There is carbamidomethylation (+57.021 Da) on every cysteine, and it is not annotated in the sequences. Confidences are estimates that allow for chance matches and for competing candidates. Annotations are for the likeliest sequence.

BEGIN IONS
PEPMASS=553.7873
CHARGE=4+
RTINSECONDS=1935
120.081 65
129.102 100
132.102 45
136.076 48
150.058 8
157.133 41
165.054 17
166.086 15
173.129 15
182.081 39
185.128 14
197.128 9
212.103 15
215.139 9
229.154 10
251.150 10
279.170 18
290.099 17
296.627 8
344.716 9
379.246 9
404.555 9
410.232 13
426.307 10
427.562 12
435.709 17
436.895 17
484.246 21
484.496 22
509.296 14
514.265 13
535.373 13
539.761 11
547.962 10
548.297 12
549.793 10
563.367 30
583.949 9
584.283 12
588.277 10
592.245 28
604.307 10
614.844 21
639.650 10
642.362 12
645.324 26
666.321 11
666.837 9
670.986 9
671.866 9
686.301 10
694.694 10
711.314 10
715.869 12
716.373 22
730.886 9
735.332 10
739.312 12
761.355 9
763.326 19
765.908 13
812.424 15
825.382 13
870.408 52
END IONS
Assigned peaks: imm F 120.08; y1+ 132.10; a2+ 157.13; b2+ 185.13; y2+ 279.17; int(KLH) 379.25; b11+++ 410.23; b4+ 426.31; y8++ 435.71; b9++ 509.30; a5+ 535.37; b5+ 563.37; y5+ 588.28; int(PNAHGD) 592.25; b11++ 614.84; b18+++ 645.32; int(PDKNPN) 666.32; b12++ 671.87; y15++ 825.38; y8+ 870.41
ID: ALKLHPDKNPNNPNAHGDFL (confidence 0.90)
Modified residues: none | Elemental formula: C98H150N30O29 | Precursor error: +0.7 ppm | Share of listed intensity explained: 40% | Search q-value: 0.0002 | Taxon: Homo sapiens | Precursor neutral mass: 2211.120 Da

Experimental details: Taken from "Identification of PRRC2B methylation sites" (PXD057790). Sampled organism(s): Homo sapiens. Experimental condition: strain: HEK 293T; extract: chymotrypsin digest. Proteins were proteolysed with chymotrypsin. MS2 spectra: HCD, acquired on Q Exactive.